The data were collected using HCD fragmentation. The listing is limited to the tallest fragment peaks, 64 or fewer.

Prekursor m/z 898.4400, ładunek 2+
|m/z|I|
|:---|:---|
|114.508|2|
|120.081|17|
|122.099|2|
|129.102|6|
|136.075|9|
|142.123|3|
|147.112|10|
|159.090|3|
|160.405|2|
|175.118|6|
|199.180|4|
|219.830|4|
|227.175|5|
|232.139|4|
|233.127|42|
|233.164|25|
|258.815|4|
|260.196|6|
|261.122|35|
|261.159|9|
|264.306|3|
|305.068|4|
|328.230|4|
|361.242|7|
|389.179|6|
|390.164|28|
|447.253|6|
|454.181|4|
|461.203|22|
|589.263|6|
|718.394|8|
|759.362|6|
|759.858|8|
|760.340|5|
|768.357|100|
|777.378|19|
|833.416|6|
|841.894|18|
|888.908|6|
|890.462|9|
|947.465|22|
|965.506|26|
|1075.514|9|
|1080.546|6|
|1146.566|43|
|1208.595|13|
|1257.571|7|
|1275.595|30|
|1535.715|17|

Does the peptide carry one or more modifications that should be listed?
No.

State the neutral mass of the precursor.
1794.865 Da, which is the difference m/z − 1.00728 multiplied by 2.

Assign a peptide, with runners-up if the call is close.
IFPYEAQNDDELTIK
Probability correct: 99%

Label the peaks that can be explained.
120.081 imm(F) | 129.102 y1-H2O | 136.075 imm(Y) | 147.112 y1 | 233.127 int. PY-CO | 233.164 a2 | 260.196 y2 | 261.122 int. PY | 261.159 b2 | 361.242 y3 | 390.164 int. PYE | 461.203 int. PYEA | 589.263 int. PYEAQ | 718.394 y6 | 759.362 y13-H2O++ | 759.858 y13-H2O++ iso1 | 768.357 y13++ | 833.416 y7 | 841.894 y14++ | 947.465 y8 | 1075.514 y9 | 1146.566 y10 | 1275.595 y11 | 1535.715 y13

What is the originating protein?
SH3 domain-containing kinase-binding protein 1 (SH3KBP1, Q96B97), residues 275 to 289.

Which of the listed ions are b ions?
b2.